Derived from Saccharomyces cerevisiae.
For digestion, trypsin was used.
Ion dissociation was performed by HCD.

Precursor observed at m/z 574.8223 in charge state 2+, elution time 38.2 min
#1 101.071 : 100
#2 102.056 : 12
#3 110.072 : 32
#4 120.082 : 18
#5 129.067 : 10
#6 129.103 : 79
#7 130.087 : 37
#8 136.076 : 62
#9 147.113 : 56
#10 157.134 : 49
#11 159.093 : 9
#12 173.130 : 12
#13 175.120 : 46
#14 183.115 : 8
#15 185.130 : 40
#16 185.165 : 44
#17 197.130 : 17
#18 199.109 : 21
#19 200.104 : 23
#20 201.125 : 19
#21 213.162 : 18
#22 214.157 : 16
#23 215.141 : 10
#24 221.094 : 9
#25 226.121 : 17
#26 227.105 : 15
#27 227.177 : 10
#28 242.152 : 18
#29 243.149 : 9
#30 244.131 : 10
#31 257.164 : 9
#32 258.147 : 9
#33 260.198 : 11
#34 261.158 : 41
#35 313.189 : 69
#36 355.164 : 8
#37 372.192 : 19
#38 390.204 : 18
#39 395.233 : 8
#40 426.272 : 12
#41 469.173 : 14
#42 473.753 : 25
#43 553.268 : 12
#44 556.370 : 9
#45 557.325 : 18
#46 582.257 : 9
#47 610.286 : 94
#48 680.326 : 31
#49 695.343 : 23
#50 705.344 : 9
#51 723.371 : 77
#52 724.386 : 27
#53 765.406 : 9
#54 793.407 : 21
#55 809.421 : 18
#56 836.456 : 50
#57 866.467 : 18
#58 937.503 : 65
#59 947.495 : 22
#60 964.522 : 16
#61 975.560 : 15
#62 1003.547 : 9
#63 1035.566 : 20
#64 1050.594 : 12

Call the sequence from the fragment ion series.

The precursor ion (m/z 574.8223, charge 2+) has a neutral mass of 1147.630 Da.

y ladder, starting at 19.018 for water plus a proton, read from the C-terminus:
y1 147.113: +128.095 = K
y2 261.158: +114.045 = N
y3 390.204: +129.046 = E
y4 553.268: +163.064 = Y
y5 610.286: +57.018 = G
y6 723.371: +113.085 = L/I
y7 836.456: +113.085 = L/I
y8 964.522: +128.066 = Q
Subtract the last y ion from the whole peptide (MH+): 184.12 = a gap, perhaps A + L/I

b series from the N-terminal end, starting value H+ (1.007):
b2 185.130: +184.123 = a gap, perhaps A + L/I
b3 313.189: +128.059 = Q
b4 426.272: +113.083 = L/I

Combined: [gap 184.123]QLLGYENK. These steps give only the mass of each gap. L stands for leucine or isoleucine, which have the same mass.

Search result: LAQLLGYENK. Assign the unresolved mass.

LA accounts for the 184.123 gap (calc. 184.121).
Peptide mass: 1147.624 Da (calculated).

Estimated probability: 0.99
Peak labels:
mz,ion
101.071,immonium Q
102.056,immonium E
129.103,y(1)-H2O
130.087,y(1)-NH3
136.076,immonium Y
147.113,y(1)
157.134,a(2)
185.130,b(2)
200.104,internal AQ
214.157,internal QL-CO
221.094,internal GY
227.177,internal LL
242.152,internal QL
244.131,y(2)-NH3
261.158,y(2)
313.189,b(3)
372.192,y(3)-H2O
390.204,y(3)
426.272,b(4)
473.753,y(8)-H2O(2+)
553.268,y(4)
610.286,y(5)
723.371,y(6)
836.456,y(7)
947.495,y(8)-NH3
964.522,y(8)